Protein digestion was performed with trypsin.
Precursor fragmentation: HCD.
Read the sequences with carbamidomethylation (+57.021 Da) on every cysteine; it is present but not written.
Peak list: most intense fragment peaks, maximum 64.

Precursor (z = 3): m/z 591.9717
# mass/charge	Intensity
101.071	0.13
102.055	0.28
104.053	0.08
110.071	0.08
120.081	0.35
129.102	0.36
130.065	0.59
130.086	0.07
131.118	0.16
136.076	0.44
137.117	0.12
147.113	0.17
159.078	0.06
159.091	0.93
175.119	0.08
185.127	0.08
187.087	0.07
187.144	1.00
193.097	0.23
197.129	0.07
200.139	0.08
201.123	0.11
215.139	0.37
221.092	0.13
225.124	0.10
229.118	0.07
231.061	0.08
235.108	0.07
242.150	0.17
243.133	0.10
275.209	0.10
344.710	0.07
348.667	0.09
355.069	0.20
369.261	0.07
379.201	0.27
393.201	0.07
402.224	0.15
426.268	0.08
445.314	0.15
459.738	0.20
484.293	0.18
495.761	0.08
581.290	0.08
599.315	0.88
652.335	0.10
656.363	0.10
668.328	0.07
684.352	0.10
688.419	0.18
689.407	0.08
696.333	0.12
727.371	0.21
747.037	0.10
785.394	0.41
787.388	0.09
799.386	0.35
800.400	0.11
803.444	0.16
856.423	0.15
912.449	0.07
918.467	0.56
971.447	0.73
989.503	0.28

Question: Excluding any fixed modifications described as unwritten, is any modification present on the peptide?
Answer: Yes, the peptide bears deamidation on N8.

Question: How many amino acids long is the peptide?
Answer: The peptide is 15 residues long.

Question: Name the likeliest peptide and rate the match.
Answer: RIVDDWAN(+0.98)DGWGLKK, 0.99

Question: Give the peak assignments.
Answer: y1 +K (147.113), y2 +K (275.209), y4 +GL (445.314), y6 +GW (688.419), y6^2+ (344.710), y7 +D (803.444), y7^2+ (402.224), y8 +N(+0.98) (918.467), y8^2+ (459.738), y9 +A (989.503), b3 +RIV (369.261), b4 +D (484.293), b5 +D (599.315), b6 +W (785.394), b6^2+ (393.201), b7 +A (856.423), y1-H2O (129.102), y1-NH3 (130.086), y14-H2O^2+ (800.400), int. DD (231.061), immonium W (159.091)

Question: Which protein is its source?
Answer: Calnexin (CANX, P27824), residues 445 to 459.

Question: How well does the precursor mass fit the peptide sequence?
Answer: The calculated m/z comes out at 591.9688, for an error of +4.9 ppm.

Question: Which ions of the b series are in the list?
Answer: b3, b4, b5, b6 and b7.